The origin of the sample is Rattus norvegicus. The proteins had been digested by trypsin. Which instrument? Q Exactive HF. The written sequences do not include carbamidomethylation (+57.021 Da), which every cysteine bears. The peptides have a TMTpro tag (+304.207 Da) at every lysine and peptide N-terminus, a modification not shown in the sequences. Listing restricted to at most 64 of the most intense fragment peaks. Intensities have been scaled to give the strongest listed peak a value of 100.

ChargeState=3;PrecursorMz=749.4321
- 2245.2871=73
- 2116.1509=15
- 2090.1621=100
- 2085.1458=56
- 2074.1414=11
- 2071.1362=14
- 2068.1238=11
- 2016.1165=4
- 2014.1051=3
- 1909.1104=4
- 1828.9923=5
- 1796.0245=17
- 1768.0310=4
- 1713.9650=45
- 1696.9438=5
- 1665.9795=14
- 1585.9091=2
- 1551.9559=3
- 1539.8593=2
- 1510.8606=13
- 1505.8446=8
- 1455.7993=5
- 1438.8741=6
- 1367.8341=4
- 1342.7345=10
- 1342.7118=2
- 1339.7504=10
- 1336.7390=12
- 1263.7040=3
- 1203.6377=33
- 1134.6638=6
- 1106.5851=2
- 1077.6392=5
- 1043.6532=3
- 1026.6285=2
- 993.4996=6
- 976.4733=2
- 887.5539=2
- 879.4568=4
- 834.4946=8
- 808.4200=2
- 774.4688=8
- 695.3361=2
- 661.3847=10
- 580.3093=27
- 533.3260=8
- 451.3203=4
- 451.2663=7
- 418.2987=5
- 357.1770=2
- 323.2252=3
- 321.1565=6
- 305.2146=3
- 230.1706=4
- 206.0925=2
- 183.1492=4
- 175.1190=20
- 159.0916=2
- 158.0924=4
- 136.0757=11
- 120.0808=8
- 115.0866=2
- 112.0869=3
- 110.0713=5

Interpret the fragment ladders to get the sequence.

Since the precursor at m/z 749.4321 has charge 3+, its neutral mass is 2245.274 Da.

For the y series, read from the C-terminus and start from water plus a proton (19.018):
y1 175.1190: +156.1012 = R
y3 451.2663: +276.1473 = a gap that could be L/I + Y
y4 580.3093: +129.0430 = E
y5 695.3361: +115.0268 = D
y6 808.4200: +113.0839 = L/I
y7 879.4568: +71.0368 = A
y8 993.4996: +114.0428 = N
y9 1106.5851: +113.0855 = L/I
y10 1203.6377: +97.0526 = P
y? 1585.9091: +382.2714 = unidentified residues
y? 1713.9650: +128.0559 = Q
y? 1828.9923: +115.0273 = D
Intact peptide (MH+) less the final y ion: 417.29 = L/I with the terminal +304.21

b ladder (N-terminus first), start = proton (1.007):
b1 418.2987: +417.2914 = L/I with the terminal +304.21
b2 533.3260: +115.0273 = D
b3 661.3847: +128.0587 = Q
b4 774.4688: +113.0841 = L/I
b5 887.5539: +113.0851 = L/I
b6 1043.6532: +156.0993 = R
b? 1367.8341: +324.1809 = unidentified residues
b? 1438.8741: +71.0400 = A
b? 1551.9559: +113.0818 = L/I
b? 1796.0245: +244.0686 = a gap that could be D + E, or M(+15.99) + P
b? 1909.1104: +113.0859 = L/I
The gap from the last b ion to the whole peptide (MH+, less water) is 319.16, which corresponds to a gap that could be R + Y

Across the two ladders, b 1909.1104 to the complement of y 175.1190: 163.06 = Y

So the match is IDQLIRPINALDELYR, and its mass works out to 2245.276 Da. The mass differences alone cannot distinguish L from I.

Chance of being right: 0.99
Annotation:
mz,ion
175.12,y1
451.27,y3
580.31,y4
695.34,y5
808.42,y6
879.46,y7
993.50,y8
1106.59,y9
1203.64,y10
1585.91,y13
1713.97,y14
1828.99,y15
418.30,b1
533.33,b2
661.38,b3
774.47,b4
887.55,b5
1043.65,b6
1367.83,b9
1438.87,b10
1551.96,b11
1796.02,b13
1909.11,b14
158.09,y1-17
321.16,y2-17
976.47,y8-17
1342.71,y11-17
1455.80,y12-17
1696.94,y14-17
1026.63,b6-17
1768.03,a13
357.18,internal DQL
112.09,imm. R-17
136.08,imm. Y
305.21,tag ion